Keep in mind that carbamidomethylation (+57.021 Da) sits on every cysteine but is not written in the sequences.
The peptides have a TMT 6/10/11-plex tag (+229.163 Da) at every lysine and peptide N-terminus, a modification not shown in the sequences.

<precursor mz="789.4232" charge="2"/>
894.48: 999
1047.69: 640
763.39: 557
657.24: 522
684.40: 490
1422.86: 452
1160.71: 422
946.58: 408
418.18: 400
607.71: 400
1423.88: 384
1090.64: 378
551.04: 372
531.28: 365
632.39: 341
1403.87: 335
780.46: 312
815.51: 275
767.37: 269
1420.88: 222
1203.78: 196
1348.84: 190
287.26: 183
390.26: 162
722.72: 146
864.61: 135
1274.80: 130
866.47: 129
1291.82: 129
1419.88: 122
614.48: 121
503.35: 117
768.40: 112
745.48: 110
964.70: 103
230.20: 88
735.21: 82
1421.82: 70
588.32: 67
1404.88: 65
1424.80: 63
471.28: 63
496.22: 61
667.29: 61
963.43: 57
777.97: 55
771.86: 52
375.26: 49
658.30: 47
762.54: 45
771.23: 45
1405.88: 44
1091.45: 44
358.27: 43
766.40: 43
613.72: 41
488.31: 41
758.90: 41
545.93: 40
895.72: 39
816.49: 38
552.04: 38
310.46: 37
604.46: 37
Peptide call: GMLTMMPVLAER
Estimated confidence: 99%
Modifications: only the fixed ones | Chemical formula: C65[13C]4H121N16[15N]O18S3 | Matched intensity: 63% | Bonds covered: 10 of 11 | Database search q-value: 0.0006 | Organism: Paratrimastix pyriformis | Precursor neutral mass: 1576.832 Da | Residues whose order the peaks leave open: P7-V8
Peak annotations:
287.26 b1
358.27 y3-NH3
375.26 y3
390.26 a2
418.18 b2
471.28 y4-NH3
488.31 y4
503.35 a3
531.28 b3
604.46 a4
614.48 b4-H2O
632.39 b4
684.40 y6
745.48 b5-H2O
763.39 b5
780.46 prec-H2O++
815.51 y7
816.49 y7 isotope
866.47 a6
894.48 b6
946.58 y8
1047.69 y9
1090.64 b8
1091.45 b8 isotope
1160.71 y10
1203.78 b9
1274.80 b10
1291.82 y11
1403.87 b11
1404.88 b11 isotope

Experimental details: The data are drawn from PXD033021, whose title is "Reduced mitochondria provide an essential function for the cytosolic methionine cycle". The sample was taken from Paratrimastix pyriformis. Recorded for this sample: material: cells; tmt channels: differential centrifugation subcellular fractions (LOPIT). Protein cleavage by trypsin. Spectra from Orbitrap Fusion, fragmentation method CID. Fragment tolerance: 0.5 m/z.